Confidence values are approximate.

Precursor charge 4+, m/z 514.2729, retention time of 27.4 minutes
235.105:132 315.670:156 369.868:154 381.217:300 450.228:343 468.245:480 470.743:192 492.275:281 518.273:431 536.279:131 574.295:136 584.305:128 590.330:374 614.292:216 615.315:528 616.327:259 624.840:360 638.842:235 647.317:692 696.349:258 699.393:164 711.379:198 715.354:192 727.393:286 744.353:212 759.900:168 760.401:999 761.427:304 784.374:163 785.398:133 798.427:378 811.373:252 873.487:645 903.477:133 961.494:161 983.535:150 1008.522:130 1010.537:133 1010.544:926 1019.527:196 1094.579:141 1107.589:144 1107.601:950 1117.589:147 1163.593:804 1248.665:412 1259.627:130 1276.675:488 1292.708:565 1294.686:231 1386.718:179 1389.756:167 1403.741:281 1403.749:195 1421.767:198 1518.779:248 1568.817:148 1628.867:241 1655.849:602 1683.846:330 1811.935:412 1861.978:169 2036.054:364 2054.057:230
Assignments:
381.217: y3 +AYK
518.273: y4 +H
647.317: y5 +E
760.401: y6 +L
873.487: y7 +I
1010.544: y8 +H
1107.589: y9 +P
369.868: y9+++
1292.708: y11 +GK
1421.767: y12 +E
711.379: y12++
1568.817: y13 +F
1683.846: y14 +D
1811.935: y15 +K
1294.686: b11
1403.741: y12-H2O
468.245: b4-H2O
615.315: b5-H2O
744.353: b6-H2O
1163.593: b10-H2O
1276.675: b11-H2O
638.842: b11-H2O++
1389.756: b12-H2O
1518.779: b13-H2O
759.900: b13-H2O++
1655.849: b14-H2O
590.330: internal-PHILE
727.393: internal-PHILEH
Best candidate: EIKDFEGKPHILEHAYK
Confidence in the match: 0.99
Modifications: none
Elemental formula: C95H144N24O27
Theoretical neutral mass: 2053.0633 Da
Precursor mass error: -0.4 ppm
Explained intensity: 58%
Bonds covered: 12 of 16
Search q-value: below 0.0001
Measured neutral mass: 2053.062 Da

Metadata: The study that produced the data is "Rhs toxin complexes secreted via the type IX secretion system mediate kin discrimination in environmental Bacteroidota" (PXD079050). Species: Chryseobacterium nematophagum. Experimental condition: material: culture supernatant (secreted proteins); time: overnight culture; extract: TCA precipitation. Proteins were subjected to digestion with trypsin. MS used: timsTOF HT.